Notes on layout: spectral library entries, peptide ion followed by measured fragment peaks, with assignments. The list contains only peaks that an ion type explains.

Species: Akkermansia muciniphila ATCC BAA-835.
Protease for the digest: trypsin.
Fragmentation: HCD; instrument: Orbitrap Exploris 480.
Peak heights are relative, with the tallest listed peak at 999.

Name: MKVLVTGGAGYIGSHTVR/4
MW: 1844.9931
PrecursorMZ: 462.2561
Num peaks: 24
104.053 196 immonium M
110.071 124 immonium H
136.076 318 immonium Y
158.092 119 y1-NH3
175.119 307 y1
186.087 112 internal-GGA
216.098 288 internal-TGG
258.144 114 internal-VTG
327.700 127 b6-H2O++
328.675 93 y6++
375.230 147 y3
385.218 359 y7++
466.751 163 y8++
472.291 340 b4
495.262 416 y9++
530.782 93 y10++
559.291 167 y11++
571.359 118 b5
599.324 157 y5
638.329 94 y13++
655.390 113 b6-NH3
656.347 999 y6
769.432 470 y7
989.513 123 y9
Estimated confidence: 99%

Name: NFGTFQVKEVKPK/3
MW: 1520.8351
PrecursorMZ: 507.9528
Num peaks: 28
120.081 659 immonium F
129.102 570 y1-H2O
130.086 80 y1-NH3
147.112 157 y1
159.076 54 internal-GT
226.155 175 y2-H2O
228.171 55 internal-VK
234.123 857 a2
244.165 592 y2
262.118 137 b2
276.134 107 internal-FQ
357.213 55 internal-VKE
372.260 85 y3
434.205 62 internal-GTFQ
469.297 70 y8-H2O++
469.792 111 y8-NH3++
471.328 77 y4
478.301 61 y8++
485.310 76 internal-KEVK
542.835 53 y9-H2O++
551.834 370 y9++
600.372 177 y5
602.359 259 y10++
621.865 217 y11-H2O++
630.868 999 y11++
728.469 220 y6
827.535 162 y7
955.602 78 y8
Estimated confidence: 99%